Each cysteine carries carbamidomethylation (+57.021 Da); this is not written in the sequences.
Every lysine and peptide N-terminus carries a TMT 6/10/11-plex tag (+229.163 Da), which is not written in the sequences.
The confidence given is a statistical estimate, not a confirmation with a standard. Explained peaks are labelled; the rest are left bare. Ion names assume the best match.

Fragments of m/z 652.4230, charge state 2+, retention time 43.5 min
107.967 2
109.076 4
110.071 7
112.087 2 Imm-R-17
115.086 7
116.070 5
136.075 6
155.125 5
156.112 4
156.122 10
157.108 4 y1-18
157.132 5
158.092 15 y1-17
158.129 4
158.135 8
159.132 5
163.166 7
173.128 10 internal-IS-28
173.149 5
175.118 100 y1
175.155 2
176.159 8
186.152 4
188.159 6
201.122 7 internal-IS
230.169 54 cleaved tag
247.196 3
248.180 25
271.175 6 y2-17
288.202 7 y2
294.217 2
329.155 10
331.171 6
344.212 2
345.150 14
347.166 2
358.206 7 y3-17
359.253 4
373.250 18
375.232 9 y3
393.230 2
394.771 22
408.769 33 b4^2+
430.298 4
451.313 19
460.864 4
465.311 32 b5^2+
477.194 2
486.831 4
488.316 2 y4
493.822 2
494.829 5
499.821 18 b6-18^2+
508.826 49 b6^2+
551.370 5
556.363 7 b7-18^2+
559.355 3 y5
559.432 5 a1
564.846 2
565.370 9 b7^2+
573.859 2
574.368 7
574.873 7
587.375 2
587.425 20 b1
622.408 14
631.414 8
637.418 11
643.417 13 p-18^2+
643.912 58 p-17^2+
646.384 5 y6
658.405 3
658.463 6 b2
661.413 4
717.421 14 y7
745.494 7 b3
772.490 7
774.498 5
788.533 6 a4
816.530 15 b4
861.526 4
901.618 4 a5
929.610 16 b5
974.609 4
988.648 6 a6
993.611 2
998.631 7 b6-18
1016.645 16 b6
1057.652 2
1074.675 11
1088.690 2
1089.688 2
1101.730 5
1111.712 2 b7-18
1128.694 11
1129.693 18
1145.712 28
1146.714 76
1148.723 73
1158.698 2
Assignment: KASAISIR
Assignment confidence: very high, 99%
PTMs: only the fixed ones | Bond coverage: 7 of 7 | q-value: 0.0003 | Protein match: PEST proteolytic signal-containing nuclear protein (Pcnp, Q6P8I4) | Location: 82-89 | Neutral mass: 1302.831 Da | Stretches of unproven order: none

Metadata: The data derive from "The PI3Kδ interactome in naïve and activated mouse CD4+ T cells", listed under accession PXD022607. Species sampled: Mus musculus. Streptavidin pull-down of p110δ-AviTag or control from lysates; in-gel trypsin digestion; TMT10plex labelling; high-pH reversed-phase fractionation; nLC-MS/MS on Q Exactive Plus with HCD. Sample details: material: CD4+ T cell blasts; extract: streptavidin affinity purification; mixed: p110δ-AviTag vs control pull-down, unstimulated vs TCR-stimulated. The proteins underwent trypsin digestion. Instrument: Q Exactive Plus, HCD.